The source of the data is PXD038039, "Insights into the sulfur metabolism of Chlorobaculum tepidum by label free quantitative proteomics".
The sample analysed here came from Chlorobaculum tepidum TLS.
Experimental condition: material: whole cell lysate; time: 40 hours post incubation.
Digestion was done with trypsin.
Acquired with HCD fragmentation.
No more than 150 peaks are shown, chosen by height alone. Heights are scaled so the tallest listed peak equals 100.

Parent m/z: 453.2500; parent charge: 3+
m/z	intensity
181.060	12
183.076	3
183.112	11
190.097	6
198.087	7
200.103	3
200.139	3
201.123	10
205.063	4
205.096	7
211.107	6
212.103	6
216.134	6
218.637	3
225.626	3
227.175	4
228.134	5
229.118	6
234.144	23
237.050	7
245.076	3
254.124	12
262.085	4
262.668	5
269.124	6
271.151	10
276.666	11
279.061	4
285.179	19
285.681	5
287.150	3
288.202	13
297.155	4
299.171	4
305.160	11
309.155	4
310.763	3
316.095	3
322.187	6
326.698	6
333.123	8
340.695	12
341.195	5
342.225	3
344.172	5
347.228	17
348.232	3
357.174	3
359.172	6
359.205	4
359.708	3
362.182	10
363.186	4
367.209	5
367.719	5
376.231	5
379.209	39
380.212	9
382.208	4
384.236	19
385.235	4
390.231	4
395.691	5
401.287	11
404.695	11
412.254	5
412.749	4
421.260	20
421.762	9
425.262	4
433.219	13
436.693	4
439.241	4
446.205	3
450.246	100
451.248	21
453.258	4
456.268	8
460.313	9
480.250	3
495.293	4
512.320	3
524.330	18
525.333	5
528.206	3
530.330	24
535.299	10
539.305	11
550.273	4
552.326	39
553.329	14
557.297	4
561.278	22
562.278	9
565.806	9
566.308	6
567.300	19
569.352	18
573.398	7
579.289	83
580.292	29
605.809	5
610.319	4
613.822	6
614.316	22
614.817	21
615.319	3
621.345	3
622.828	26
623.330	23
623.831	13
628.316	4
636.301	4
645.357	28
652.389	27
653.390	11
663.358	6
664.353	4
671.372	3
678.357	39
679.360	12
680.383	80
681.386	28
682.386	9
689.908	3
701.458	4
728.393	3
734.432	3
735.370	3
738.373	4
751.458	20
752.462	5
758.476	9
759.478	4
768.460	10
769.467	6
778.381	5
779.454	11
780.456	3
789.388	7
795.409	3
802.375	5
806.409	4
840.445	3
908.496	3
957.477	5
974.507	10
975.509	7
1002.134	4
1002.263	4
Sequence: LNRPAQVEAGFR
Est. probability: 99%
Elemental formula: C59H96N20O17; Calculated mass: 1356.7262 Da; Cleavages seen: 9 of 11; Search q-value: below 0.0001; Source protein: Bacteriochlorophyll a protein (fmoA, Q46393); Precursor neutral mass: 1356.728 Da; Residues the ladder does not order: P4-A5, F11-R12
Ion assignments:
m/z 200.10: int(AQ)
m/z 200.14: a2
m/z 201.12: int(VE-CO)
m/z 205.10: int(GF)
m/z 211.11: b2-NH3
m/z 225.63: y4^2
m/z 228.13: b2
m/z 229.12: int(VE)
m/z 271.15: int(NR)
m/z 276.67: b5^2
m/z 297.16: int(PAQ)
m/z 299.17: int(AQV)
m/z 305.16: y2-NH3
m/z 322.19: y2
m/z 340.70: b6^2
m/z 341.20: b6^2 M+1
m/z 357.17: int(QVE)
m/z 362.18: y3-NH3
m/z 363.19: y3-NH3 M+1
m/z 367.21: b3-NH3
m/z 379.21: y3
m/z 380.21: y3 M+1
m/z 384.24: b3
m/z 385.24: b3 M+1
m/z 390.23: b7^2
m/z 433.22: y4-NH3
m/z 439.24: int(NRPA)
m/z 450.25: y4
m/z 451.25: y4 M+1
m/z 453.26: int(RPAQ)
m/z 524.33: a5
m/z 525.33: a5 M+1
m/z 535.30: b5-NH3
m/z 552.33: b5
m/z 553.33: b5 M+1
m/z 557.30: y10-NH3^2
m/z 561.28: y5-H2O
m/z 562.28: y5-H2O M+1
m/z 565.81: y10^2
m/z 566.31: y10^2 M+1
m/z 579.29: y5
m/z 580.29: y5 M+1
m/z 613.82: y11-H2O^2
m/z 614.32: y11-NH3^2
m/z 614.82: y11-NH3^2 M+1
m/z 615.32: y11-NH3^2 M+2
m/z 622.83: y11^2
m/z 623.33: y11^2 M+1
m/z 623.83: y11^2 M+2
m/z 652.39: a6
m/z 653.39: a6 M+1
m/z 663.36: b6-NH3
m/z 678.36: y6
m/z 679.36: y6 M+1
m/z 680.38: b6
m/z 681.39: b6 M+1
m/z 682.39: b6 M+2
m/z 751.46: a7
m/z 752.46: a7 M+1
m/z 779.45: b7
m/z 780.46: b7 M+1
m/z 789.39: y7-NH3
m/z 806.41: y7
m/z 908.50: b8
m/z 957.48: y9-NH3
m/z 974.51: y9
m/z 975.51: y9 M+1
Probable second peptide in the scan: M(ox)GQLILSK [z=2] - b2 205.06, y2 234.14, b3 333.12, y3 347.23, b4 446.21, y4 460.31, y5 573.40, y6 701.46, y7 758.48